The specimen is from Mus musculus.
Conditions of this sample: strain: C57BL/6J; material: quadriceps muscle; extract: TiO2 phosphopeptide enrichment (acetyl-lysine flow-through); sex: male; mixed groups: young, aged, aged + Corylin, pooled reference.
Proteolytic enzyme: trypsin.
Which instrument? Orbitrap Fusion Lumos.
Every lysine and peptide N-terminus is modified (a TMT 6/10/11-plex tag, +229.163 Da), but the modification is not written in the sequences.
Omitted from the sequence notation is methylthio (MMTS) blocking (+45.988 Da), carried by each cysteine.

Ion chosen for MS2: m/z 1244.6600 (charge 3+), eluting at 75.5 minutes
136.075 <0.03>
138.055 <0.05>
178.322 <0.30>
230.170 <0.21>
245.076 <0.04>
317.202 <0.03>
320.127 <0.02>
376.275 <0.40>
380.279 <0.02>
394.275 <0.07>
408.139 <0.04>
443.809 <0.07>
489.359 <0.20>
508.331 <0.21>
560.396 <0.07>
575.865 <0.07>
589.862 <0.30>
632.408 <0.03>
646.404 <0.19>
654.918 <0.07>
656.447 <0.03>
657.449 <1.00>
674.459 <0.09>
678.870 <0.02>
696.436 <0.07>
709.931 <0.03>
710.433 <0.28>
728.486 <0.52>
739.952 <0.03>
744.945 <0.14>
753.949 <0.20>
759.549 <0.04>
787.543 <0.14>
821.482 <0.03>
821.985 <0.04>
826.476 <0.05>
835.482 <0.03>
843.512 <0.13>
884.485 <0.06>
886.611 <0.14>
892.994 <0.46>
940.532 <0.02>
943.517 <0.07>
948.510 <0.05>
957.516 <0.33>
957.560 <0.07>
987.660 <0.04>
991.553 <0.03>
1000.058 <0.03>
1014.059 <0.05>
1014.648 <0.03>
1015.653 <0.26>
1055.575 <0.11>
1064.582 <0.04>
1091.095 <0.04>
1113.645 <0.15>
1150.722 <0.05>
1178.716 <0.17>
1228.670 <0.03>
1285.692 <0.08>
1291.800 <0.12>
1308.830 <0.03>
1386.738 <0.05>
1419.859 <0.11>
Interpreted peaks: 136.075 = imm. Y; 230.170 = whole tag; 245.076 = DE internal; 317.202 = b1+; 320.127 = TAM(+15.99) internal; 376.275 = y1+; 394.275 = b3++; 408.139 = YDE internal; 443.809 = b4++; 489.359 = y2+; 508.331 = b5++; 560.396 = y3+; 589.862 = b6++; 646.404 = b7++; 656.447 = b2-H2O+; 657.449 = y4+; 674.459 = b2+; 710.433 = b8++; 728.486 = y5+; 744.945 = b9-H2O++; 753.949 = b9++; 759.549 = a3+; 787.543 = b3+; 835.482 = b10++; 843.512 = y6+; 884.485 = b11-NH3++; 886.611 = b4+; 892.994 = b11++; 940.532 = y7-NH3+; 948.510 = b12-H2O++; 957.516 = b12++; 957.560 = y7+; 987.660 = a5+; 1014.059 = b13++; 1015.653 = b5+; 1055.575 = b14-H2O++; 1064.582 = b14++; 1091.095 = b15-H2O++; 1113.645 = y9+; 1150.722 = a6+; 1178.716 = b6+; 1228.670 = y10+; 1285.692 = y11+; 1291.800 = b7+; 1386.738 = y12+; 1419.859 = b8+
Leading candidate: SKIVEYLQSYDEITAM(+15.99)TGDGVNDAPALK (very strong)
Modified residues: oxidation on M16
Elemental formula: C156[13C]12H270N35[15N]3O54S
Error: -0.1 ppm
Explained intensity: 87%
Bonds covered: 25 of 27
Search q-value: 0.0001
Protein match: Sarcoplasmic/endoplasmic reticulum calcium ATPase 1 (Atp2a1, Q8R429)
Neutral mass: 3730.958 Da